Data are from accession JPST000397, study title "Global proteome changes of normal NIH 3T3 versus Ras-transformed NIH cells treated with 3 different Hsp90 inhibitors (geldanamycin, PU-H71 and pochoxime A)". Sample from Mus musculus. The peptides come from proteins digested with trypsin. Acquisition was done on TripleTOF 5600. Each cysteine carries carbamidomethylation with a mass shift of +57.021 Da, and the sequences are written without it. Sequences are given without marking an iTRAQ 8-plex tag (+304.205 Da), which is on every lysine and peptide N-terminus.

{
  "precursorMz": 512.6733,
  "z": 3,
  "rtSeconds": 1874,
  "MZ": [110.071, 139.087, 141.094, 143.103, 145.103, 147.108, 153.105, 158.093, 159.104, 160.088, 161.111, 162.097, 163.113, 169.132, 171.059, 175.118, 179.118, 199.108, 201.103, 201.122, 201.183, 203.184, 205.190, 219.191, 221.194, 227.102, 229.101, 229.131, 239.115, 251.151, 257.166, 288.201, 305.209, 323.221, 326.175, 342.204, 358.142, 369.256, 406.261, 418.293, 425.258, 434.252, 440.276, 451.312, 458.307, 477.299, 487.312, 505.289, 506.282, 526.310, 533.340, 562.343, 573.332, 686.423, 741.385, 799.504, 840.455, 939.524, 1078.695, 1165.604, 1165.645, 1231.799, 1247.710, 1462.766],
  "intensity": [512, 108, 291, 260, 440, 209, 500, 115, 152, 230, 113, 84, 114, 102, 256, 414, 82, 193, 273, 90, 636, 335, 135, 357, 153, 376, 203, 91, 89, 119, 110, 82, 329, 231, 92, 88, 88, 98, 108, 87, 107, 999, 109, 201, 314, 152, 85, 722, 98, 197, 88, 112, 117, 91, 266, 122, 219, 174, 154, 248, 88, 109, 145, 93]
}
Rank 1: KLLDIVAR, good
Molecular formula: C56[13C]14H126N18[15N]2O17 | Monoisotopic mass: 1535.0020 Da | Error: -2.6 ppm | Share of listed intensity explained: 14%
Marked peaks: 175.118 is y1+ | 305.209 is intact tag | 458.307 is y4+ | 1078.695 is b4+ | 799.504 is y7+ | 573.332 is y5+ | 158.093 is y1-NH3+ | 369.256 is b1++ | 686.423 is y6+ | 229.131 is y2-NH3+